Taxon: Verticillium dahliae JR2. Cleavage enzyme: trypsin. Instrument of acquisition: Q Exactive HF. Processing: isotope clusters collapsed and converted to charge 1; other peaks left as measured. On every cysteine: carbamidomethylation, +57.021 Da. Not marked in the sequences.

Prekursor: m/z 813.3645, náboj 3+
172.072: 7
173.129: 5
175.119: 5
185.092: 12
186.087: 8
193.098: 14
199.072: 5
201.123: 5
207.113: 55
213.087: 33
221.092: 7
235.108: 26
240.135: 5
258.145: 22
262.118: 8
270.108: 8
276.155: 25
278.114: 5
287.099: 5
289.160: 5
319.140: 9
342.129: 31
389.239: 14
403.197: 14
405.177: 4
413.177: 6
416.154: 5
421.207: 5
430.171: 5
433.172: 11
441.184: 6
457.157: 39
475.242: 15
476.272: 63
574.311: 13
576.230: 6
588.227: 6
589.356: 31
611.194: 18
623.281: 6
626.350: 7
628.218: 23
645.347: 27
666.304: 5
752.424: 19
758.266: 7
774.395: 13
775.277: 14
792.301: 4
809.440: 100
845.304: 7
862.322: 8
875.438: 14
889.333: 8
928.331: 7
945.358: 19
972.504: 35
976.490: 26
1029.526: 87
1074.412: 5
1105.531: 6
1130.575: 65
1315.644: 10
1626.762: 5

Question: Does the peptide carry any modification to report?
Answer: The answer is no.

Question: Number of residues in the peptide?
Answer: Peptide length = 22 residues.

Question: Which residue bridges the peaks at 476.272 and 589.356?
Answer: The gap equals 113.084 and corresponds to leucine or isoleucine (L/I), which has a residue mass of 113.084.

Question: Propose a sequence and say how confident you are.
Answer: {"YAPDEDGNFNGQTGYGYISIEK": 0.99}

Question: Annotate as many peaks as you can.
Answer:
- int(GN), 172.07
- int(IS-CO), 173.13
- int(PD-CO), 185.09
- int(GQ), 186.09
- int(GY-CO), 193.10
- int(IS), 201.12
- a(2), 207.11
- int(PD), 213.09
- int(GY), 221.09
- b(2), 235.11
- y(2)-H2O, 258.15
- int(NF), 262.12
- y(2), 276.16
- int(GYG), 278.11
- int(DGN), 287.10
- int(GNF), 319.14
- int(PDE), 342.13
- y(3), 389.24
- int(GYIS), 421.21
- int(PDED), 457.16
- y(4), 476.27
- b(5), 576.23
- y(5), 589.36
- int(PDEDGN), 628.22
- y(6), 752.42
- y(7), 809.44
- b(8), 862.32
- y(8), 972.50
- y(9), 1029.53
- y(10), 1130.58
- y(12), 1315.64

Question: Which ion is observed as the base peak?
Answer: The peak at m/z 809.440 is y(7): the last 7 residues (GYISIEK), charge 1+.

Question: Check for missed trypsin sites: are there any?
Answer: No missed sites.

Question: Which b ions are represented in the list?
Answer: b2, b5 and b8.